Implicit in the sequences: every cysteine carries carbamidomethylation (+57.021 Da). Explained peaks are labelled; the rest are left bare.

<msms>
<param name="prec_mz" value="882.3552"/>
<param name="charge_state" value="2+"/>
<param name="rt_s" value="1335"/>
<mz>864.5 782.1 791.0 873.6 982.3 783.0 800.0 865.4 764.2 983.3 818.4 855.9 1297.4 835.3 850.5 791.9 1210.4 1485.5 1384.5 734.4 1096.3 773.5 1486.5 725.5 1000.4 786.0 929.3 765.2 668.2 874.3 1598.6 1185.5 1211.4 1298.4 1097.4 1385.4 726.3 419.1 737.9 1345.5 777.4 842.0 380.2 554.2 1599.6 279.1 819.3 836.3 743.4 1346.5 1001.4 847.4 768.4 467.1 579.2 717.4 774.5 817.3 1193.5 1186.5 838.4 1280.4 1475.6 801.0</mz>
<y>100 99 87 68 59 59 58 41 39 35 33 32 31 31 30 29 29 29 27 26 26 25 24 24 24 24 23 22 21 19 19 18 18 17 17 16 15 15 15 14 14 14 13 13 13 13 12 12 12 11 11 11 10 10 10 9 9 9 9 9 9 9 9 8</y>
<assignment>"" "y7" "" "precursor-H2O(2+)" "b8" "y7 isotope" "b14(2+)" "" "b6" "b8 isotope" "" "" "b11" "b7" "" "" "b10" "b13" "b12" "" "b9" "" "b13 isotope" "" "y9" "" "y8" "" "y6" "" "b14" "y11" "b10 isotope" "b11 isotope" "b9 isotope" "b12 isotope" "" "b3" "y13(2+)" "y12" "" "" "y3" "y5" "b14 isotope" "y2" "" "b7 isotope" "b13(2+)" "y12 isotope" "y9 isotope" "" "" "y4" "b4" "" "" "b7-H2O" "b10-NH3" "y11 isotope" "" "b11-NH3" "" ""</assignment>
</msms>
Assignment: CEECGKAFNNSSTLM[Oxidation], high, 99%
Monoisotopic mass: 1762.6961 Da | Mass error: -0.1 ppm | Observed mass: 1762.696 Da | Peptide ends: one end was not made by the enzyme

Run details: Instrument: Orbitrap Fusion ETD; fragmentation: CID. Fragment tolerance: 0.5 m/z. The sample consists of synthetic peptides.